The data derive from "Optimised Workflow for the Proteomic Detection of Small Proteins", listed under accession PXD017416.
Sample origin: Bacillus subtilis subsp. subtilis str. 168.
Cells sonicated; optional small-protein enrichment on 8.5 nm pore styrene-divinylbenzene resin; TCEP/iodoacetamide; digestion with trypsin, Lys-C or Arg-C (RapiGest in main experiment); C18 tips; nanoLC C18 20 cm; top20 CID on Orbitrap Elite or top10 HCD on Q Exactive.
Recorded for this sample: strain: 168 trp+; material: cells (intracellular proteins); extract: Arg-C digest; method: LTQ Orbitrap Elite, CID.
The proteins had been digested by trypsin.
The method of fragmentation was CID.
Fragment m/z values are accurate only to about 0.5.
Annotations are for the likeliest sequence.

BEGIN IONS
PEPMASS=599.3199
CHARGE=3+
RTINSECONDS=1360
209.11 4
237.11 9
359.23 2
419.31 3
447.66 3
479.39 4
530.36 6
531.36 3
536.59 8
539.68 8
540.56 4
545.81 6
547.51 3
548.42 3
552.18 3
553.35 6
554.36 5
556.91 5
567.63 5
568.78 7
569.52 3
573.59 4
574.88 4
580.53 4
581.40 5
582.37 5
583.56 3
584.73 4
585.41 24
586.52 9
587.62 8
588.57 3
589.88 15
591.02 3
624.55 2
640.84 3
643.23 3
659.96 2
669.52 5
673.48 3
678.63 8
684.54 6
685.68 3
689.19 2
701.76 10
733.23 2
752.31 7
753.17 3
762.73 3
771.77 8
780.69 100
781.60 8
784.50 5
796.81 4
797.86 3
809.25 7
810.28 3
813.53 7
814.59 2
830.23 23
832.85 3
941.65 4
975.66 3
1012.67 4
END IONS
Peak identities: 237.11: b2 | 359.23: y3 | 556.91: b11++ | 585.41: y5 | 586.52: y5 isotope | 678.63: y13++ | 684.54: y6 | 685.68: y6 isotope | 780.69: y15++ | 784.50: b8 | 813.53: y7 | 814.59: y7 isotope | 830.23: y16++ | 941.65: y8 | 1012.67: y9
Ranking:
* HVGFGTGKAQEVPEAIR - 99%
Elemental formula: C79H126N24O24 | Mass error: +0.1 ppm | From protein: Small ribosomal subunit protein uS5 (rpsE, P21467) | Residues: 45-61 | Protein's organism: Bacillus subtilis | Cleavage: one end was not made by the enzyme